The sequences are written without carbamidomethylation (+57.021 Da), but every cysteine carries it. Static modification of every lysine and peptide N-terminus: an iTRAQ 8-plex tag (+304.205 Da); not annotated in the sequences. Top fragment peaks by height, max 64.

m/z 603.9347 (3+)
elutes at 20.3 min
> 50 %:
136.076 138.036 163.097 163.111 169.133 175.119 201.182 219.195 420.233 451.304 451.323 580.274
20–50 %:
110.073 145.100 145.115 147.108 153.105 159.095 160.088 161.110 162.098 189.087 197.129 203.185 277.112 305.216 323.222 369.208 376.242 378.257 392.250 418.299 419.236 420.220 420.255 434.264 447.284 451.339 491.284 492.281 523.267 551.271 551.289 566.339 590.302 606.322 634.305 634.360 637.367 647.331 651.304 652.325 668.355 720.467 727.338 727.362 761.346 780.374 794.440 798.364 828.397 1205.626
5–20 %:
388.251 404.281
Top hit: DMTQDSTFEFER
Match confidence: secure
Modified residues: only the fixed ones; Chemical formula: C70[13C]7H116N19[15N]O28S; Precursor mass error: -20.5 ppm; Matched intensity: 19%; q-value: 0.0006; Measured neutral mass: 1808.782 Da; Stretches of unproven order: D5-S6, E9-E11
Ion assignments: y1+ (175.119), y4+ (580.274), y5+ (727.338), y6+ (828.397), b1+ (420.233), b2+ (551.271), b3+ (652.325), b4+ (780.374), b3-H2O+ (634.305), a1+ (392.250)

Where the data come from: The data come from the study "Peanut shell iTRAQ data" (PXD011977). The material is from Arachis hypogaea. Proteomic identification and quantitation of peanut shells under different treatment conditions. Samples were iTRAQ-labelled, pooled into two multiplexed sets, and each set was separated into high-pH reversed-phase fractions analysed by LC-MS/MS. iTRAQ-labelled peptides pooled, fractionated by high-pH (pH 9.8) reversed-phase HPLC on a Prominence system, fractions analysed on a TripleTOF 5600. The digestion used trypsin. Spectra from TripleTOF 5600.